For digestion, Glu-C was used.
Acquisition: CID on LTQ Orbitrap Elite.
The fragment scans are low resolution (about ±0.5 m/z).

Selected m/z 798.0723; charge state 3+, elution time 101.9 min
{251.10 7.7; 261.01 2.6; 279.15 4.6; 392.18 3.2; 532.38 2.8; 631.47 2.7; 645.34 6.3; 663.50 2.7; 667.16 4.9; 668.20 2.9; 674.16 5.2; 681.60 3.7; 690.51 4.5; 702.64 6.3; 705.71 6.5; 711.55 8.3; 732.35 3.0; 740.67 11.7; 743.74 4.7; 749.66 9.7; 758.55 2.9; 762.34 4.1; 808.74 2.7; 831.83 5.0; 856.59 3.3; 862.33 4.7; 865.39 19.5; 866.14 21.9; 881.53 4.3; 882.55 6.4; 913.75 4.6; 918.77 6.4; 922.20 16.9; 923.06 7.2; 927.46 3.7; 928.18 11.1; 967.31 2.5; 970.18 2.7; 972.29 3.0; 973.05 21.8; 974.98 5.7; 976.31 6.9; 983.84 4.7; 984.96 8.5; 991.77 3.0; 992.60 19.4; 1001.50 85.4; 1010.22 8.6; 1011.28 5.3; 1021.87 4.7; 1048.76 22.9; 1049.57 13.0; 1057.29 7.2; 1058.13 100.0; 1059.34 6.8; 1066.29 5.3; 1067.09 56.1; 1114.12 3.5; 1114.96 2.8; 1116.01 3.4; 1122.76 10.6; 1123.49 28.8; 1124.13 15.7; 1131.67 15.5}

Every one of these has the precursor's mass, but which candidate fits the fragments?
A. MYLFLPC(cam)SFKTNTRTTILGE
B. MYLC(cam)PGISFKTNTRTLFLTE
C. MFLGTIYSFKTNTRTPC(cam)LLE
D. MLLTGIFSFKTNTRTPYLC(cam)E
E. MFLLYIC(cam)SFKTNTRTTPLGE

C. How many b and y ions does each candidate match? 6 for A, 4 for B, 20 for C, 7 for D and 7 for E.

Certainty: confident, 99%
Peak labels:
  251.10 a2
  279.15 b2
  392.18 b3
  631.47 y5
  663.50 b6
  711.55 b18^3
  732.35 y6
  740.67 y12^2
  865.39 y14^2
  881.53 b15^2
  922.20 y15^2
  1001.50 y17^2
  1010.22 b17^2
  1048.76 y18-18^2
  1123.49 b19^2